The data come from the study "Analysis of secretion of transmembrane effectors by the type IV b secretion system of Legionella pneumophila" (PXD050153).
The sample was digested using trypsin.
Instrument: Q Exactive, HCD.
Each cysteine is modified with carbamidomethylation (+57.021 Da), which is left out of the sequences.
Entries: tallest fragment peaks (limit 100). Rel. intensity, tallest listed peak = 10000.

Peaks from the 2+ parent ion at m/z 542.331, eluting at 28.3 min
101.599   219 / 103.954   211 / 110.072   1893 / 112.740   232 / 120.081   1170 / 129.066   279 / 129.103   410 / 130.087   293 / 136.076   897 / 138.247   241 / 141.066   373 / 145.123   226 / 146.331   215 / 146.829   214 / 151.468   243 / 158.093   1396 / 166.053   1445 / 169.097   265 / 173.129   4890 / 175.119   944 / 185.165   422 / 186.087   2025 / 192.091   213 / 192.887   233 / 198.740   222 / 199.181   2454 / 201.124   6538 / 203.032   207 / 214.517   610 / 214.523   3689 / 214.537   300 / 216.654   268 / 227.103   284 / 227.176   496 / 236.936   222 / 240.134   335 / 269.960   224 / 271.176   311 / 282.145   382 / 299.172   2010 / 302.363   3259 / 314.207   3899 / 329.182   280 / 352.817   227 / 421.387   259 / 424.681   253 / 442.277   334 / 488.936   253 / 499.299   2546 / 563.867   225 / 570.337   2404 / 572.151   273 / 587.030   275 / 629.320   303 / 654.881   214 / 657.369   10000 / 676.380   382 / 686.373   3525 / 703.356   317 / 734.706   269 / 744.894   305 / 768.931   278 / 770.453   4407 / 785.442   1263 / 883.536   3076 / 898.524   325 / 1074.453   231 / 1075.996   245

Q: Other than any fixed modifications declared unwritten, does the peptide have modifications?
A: No reportable modification.

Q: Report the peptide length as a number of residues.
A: Its length is 11 residues.

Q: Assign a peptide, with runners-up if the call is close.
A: SILISAGPAVR
P(correct): 0.99
Other contenders: none found

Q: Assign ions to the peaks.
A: y(1) 175.119, y(4) 442.277, y(5) 499.299, y(6) 570.337, y(7) 657.369, y(8) 770.453, y(9) 883.536, b(2) 201.124, b(3) 314.207, y(1)-NH3 158.093, a(2) 173.129, internal AG 129.066, internal PA 169.097, internal IL-CO 199.181, internal IL 227.176, internal ISAG 329.182
Probably mixed in: NAIVPELEAK/2 at m/z 542.31, with b(2) 186.087, b(3) 299.172, y(6) 686.373, y(7) 785.442, y(8) 898.524